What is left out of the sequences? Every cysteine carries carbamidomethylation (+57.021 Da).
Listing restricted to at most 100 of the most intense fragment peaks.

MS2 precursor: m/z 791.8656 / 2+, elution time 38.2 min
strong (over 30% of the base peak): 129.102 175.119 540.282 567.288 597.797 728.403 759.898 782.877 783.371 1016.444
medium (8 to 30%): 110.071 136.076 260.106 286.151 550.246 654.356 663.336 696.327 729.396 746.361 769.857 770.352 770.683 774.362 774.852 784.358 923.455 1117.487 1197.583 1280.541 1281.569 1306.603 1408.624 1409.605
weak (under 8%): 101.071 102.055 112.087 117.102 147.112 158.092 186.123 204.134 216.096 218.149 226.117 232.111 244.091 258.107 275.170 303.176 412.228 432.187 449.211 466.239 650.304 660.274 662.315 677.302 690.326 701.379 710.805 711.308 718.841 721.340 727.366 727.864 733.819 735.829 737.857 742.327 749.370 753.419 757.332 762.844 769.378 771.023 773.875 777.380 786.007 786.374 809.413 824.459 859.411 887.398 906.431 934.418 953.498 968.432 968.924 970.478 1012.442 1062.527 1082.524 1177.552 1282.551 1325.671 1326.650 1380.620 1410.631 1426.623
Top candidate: VCEDRNIETYQR
Probability correct: 99%
Other possibilities: none in contention
Mods: only the fixed ones; Chemical formula: C64H103N21O24S; Calculated mass: 1581.7206 Da; Mass error: -2.5 ppm; Backbone bonds with an ion: 11 of 11; From protein: site-specific DNA-methyltransferase (adenine-specific) (DWX27_01965, A0A412PJZ8); Residues: 245-256; Protein's organism: Bacteroides intestinalis
Ions assigned:
immonium Q	101.071
immonium E	102.055
immonium R-NH3	112.087
immonium Y	136.076
y1-NH3	158.092
y1	175.119
a2	232.111
b2	260.106
y2-NH3	286.151
y2	303.176
y3-NH3	449.211
y3	466.239
y8++	540.282
b9-H2O++	550.246
y4	567.288
y9++	597.797
b5	660.274
y10++	662.315
y5	696.327
y11-NH3++	733.819
y11++	742.327
y6	809.413
a7	859.411
b7	887.398
y7-NH3	906.431
y7	923.455
b8	1016.444
y8-NH3	1062.527
b9	1117.487
y9-NH3	1177.552
b10	1280.541
y10-NH3	1306.603
a11	1380.620
b11	1408.624
Further peaks fit a co-eluting peptide: EQKDEEAVLEHAGK, charge 2, m/z 791.89; its peaks: y1 147.112, y2 204.134, b2 258.107, y3 275.170, y4 412.228, y6 654.356, y7 753.419, y8 824.459, y9 953.498, y12 1325.671

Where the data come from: Protease used: trypsin. The fragmentation method was HCD, and the measurements were made on Orbitrap Exploris 480.